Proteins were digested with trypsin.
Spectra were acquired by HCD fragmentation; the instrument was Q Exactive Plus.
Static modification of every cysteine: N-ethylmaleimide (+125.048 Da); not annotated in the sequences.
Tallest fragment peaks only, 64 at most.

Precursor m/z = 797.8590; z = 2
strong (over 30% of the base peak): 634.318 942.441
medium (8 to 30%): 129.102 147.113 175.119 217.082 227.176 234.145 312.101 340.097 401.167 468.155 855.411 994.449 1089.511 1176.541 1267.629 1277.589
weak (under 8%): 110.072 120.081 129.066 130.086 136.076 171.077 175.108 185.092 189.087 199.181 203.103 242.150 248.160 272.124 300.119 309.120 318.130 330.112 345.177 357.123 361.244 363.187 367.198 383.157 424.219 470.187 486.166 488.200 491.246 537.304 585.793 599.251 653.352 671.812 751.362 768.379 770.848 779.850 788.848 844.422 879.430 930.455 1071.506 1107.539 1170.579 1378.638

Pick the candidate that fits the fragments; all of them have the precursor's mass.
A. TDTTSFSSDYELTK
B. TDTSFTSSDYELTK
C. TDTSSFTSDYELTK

Choice A, TDTTSFSSDYELTK.

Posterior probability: 99%
Peak annotations:
ion	m/z
imm(F)	120.081
y1-H2O	129.102
y1-NH3	130.086
imm(Y)	136.076
y1	147.113
a2	189.087
b2	217.082
y2	248.160
b3-H2O	300.119
b3	318.130
y3	361.244
b4-H2O	401.167
b5-H2O	488.200
y5	653.352
y6	768.379
parent-H2O^2+	788.848
y7	855.411
y8	942.441
y9-H2O	1071.506
y9	1089.511
y10	1176.541
y11	1277.589
y12	1378.638